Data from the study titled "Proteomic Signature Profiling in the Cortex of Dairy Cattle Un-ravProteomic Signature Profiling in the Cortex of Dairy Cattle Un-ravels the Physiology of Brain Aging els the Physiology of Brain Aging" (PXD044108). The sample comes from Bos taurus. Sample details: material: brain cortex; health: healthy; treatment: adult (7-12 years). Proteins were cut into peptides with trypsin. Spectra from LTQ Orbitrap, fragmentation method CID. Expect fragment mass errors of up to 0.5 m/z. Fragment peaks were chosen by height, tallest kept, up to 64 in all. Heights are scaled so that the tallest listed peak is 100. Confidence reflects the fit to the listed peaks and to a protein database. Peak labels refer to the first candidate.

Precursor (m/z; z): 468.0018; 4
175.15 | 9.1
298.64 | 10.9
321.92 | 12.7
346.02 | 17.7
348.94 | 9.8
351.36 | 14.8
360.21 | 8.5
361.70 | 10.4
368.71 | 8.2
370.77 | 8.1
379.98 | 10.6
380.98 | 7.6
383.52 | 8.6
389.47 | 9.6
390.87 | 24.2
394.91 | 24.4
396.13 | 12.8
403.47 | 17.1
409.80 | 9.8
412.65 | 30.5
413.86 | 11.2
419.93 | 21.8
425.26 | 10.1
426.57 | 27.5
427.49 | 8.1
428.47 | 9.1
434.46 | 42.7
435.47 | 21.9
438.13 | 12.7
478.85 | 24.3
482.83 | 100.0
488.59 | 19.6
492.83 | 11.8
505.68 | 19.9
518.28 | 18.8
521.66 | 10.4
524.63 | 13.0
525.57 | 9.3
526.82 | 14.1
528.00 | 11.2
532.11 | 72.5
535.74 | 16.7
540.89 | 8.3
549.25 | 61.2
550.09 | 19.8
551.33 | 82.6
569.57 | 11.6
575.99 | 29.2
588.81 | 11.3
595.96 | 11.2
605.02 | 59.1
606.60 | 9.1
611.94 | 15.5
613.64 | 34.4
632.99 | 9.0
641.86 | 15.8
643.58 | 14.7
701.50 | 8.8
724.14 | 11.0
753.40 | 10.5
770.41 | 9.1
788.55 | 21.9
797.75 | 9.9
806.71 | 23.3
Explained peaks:
mz,ion
518.28,y4
605.02,y5
434.46,b7++
482.83,b8++
575.99,b10++
632.99,b11++
797.75,b14++
532.11,b14+++ or b9++
Ranked matches:
1. LKDHM[Oxidation]LIPVSNSELEK: 99%
PTMs: oxidation on M5; Molecular formula: C81H137N21O27S; Precursor error: +3.6 ppm; Intensity explained: 27%; Cleavages seen: 6 of 15; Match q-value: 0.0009; Organism: Bos taurus